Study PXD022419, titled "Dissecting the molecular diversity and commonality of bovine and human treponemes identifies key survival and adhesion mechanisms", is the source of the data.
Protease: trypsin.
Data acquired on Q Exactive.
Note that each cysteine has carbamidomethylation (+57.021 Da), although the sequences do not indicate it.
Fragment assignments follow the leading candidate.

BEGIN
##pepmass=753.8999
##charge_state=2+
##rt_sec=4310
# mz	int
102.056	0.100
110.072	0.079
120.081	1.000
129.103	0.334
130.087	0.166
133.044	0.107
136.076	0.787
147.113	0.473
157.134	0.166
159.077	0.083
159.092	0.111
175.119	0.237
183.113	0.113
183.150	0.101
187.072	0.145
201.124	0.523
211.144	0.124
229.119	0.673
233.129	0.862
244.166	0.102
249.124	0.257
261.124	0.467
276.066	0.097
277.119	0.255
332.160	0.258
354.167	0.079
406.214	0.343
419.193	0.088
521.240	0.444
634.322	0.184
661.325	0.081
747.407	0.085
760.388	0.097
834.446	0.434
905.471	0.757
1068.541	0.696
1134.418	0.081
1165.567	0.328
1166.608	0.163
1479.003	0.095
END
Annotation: 147.113 -> y1, 406.214 -> y3, 521.240 -> y4, 634.322 -> y5, 747.407 -> y6, 834.446 -> y7, 905.471 -> y8, 1068.541 -> y9, 229.119 -> b2, 760.388 -> b7, 129.103 -> y1-H2O, 130.087 -> y1-NH3, 201.124 -> a2, 159.077 -> internal AS, 183.150 -> internal LP-CO, 211.144 -> internal LP, 233.129 -> internal PY-CO, 261.124 -> internal PY, 276.066 -> internal DC, 332.160 -> internal PYA, 419.193 -> internal PYAS, 133.044 -> C(cam) immonium, 136.076 -> Y immonium
Hits: {"LDLPYASLLDCVK": "99%"}
Formula: C68H111N15O21S
Error: +3.5 ppm
Cleavages seen: 9 of 12
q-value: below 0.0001
Protein: Solute-binding protein family 5 domain-containing protein (HMPREF9195_01998, A0AA87TE60)
Neutral mass: 1505.785 Da
Order not fixed by the main ion series: L1-D2, L3-P4, C11-V12